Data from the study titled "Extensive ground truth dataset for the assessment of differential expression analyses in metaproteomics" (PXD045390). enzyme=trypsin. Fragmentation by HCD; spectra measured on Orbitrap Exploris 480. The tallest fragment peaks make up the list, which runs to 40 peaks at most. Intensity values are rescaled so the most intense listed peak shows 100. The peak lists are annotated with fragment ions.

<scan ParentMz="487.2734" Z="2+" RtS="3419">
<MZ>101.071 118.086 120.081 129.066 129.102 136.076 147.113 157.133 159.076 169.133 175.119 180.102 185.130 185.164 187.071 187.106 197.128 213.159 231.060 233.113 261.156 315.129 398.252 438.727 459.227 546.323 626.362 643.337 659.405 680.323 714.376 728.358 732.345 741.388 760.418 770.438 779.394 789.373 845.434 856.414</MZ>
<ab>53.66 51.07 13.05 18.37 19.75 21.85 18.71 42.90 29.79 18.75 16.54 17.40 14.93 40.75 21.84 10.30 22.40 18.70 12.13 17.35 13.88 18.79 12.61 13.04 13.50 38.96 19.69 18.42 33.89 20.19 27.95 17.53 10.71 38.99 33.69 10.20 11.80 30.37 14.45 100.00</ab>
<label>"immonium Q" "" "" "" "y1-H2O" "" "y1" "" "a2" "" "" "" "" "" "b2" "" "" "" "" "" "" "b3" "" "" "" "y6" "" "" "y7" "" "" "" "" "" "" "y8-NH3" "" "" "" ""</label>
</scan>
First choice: DAQLGASALK
Reliability: 0.90
Molecular formula: C41H72N12O15
Precursor mass error: +8.5 ppm
Share of listed intensity explained: 25%
Bonds covered: 4 of 9
Neutral mass: 972.532 Da
Order not shown by the fragments: D1-A2, G5-L9